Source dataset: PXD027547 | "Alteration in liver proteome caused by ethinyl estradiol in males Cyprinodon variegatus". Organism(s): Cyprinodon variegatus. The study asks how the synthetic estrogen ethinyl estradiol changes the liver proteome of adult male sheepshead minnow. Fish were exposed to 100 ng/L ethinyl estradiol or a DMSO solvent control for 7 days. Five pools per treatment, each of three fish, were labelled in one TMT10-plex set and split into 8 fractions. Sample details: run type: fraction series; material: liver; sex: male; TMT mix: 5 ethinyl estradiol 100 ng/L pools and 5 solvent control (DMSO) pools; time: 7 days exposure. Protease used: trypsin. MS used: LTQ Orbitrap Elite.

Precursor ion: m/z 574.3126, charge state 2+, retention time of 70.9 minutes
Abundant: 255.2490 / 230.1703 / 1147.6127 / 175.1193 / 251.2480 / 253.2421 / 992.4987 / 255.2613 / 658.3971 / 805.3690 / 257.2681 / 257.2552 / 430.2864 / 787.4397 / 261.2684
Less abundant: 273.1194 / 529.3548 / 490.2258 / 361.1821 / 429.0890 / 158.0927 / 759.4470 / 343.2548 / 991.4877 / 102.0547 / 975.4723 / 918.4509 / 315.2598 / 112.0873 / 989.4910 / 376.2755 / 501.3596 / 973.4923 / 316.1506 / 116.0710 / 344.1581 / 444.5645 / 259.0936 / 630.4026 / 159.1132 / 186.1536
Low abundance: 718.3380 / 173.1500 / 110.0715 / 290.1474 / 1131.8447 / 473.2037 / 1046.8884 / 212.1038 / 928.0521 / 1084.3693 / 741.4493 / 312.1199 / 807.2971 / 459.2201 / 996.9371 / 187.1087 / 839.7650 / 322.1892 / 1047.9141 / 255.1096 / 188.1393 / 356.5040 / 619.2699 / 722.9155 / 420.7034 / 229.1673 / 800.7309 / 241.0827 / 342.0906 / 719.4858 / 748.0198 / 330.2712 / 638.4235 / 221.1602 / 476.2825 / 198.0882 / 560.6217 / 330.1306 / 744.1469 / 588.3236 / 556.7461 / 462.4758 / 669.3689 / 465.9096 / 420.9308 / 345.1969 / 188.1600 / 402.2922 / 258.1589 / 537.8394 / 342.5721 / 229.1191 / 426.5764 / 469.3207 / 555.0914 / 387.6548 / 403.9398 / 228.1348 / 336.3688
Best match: (+229.16)-LSVEEADR - near certain, 99%
Elemental formula: C45[13C]4H83N12[15N]O18; Error: +2.0 ppm; Intensity explained: 44%; Bonds covered: 7 of 7; Measured neutral mass: 1146.611 Da; Residues whose order the peaks leave open: none
Fragment annotation:
102.05	E immonium
112.09	R-NH3 immonium
158.09	y1-NH3
175.12	y1
230.17	whole tag
273.12	y2-NH3
290.15	y2
312.12	internal EEA-H2O
315.26	a1
316.15	internal SVE
330.13	internal EEA
343.25	b1
344.16	y3-NH3
361.18	y3
402.29	a2
430.29	b2
473.20	y4-NH3
490.23	y4
501.36	a3
529.35	b3
619.27	y5
630.40	a4
658.40	b4
718.34	y6
759.45	a5
787.44	b5
805.37	y7
1147.61	parent